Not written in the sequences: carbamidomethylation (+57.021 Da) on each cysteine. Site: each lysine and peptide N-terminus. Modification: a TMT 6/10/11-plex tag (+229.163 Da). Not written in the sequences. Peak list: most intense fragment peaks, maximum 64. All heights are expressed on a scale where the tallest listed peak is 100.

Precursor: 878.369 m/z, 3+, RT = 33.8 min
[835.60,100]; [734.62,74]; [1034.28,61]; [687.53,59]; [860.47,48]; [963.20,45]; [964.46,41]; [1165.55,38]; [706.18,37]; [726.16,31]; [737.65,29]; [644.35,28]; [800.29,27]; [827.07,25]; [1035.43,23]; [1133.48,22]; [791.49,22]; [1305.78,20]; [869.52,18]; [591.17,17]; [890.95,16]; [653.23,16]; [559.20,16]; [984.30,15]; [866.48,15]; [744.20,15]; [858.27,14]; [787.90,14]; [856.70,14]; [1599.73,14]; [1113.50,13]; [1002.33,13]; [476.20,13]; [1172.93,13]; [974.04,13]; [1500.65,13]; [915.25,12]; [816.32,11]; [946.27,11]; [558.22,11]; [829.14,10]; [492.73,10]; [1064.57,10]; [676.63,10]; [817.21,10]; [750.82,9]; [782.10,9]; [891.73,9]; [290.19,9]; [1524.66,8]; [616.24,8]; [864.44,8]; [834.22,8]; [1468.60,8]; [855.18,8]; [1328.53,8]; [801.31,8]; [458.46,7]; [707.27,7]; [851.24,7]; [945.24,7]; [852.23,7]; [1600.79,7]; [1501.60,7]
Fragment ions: y2 +DR (290.19), y3 +W (476.20), y4 +D (591.17), y5 +D (706.18), y7 +QE (963.20), y8 +A (1034.28), y9 +M (1165.55), y10 +Y (1328.53), y12 +GD (1500.65), y12^2 (750.82), y13^2 +M (816.32), y18^2 (974.04), b4 (559.20), b5 +G (616.24), b6 +A (687.53), b7 +G (744.20), b9 +GG (858.27), b10 +G (915.25), b10^2 (458.46), b11 +S (1002.33), b12 +M (1133.48), b14^2 +GD (653.23), b15 +Y (1468.60), b15^2 (734.62), b16 +M (1599.73), b16^2 (800.29), b19^2 +AQE (964.46), b22^2 +DDW (1172.93), y7-17 (946.27), b11-18 (984.30), b12-18^2 (558.22), b14-18^2 (644.35), b16-18^2 (791.49), b17-18^2 (827.07), b18-18^2 (890.95), b15-18^2 or b7-18 (726.16), b17^2 or y6 (835.60), y5+i (707.27), y8+i (1035.43), y12+i (1501.60), b16+i (1600.79)
Call: SAGNGAGGGGSMGDYMAQEDDWDR
Confidence: 0.99
Calculated monoisotopic mass: 2632.0757 Da; Explained intensity: 76%; Bonds covered: 16 of 23; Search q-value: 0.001; Cleavage: one end was not made by the enzyme; Residues the ladder does not order: S1-N4, G13-D14, Q18-E19, D23-R24

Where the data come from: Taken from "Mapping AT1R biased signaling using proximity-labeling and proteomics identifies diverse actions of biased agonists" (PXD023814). Sample organism: Homo sapiens. Experimental condition: material: cells (streptavidin-enriched proximity-labeled proteins); genotype: doxycycline-inducible AT1R-APEX overexpression; extract: biotin-streptavidin enrichment; method: TMT multiplexed labeling, Orbitrap. The protein sample was treated with trypsin for digestion. Fragmentation mode: CID. Fragment m/z values are accurate only to about 0.5.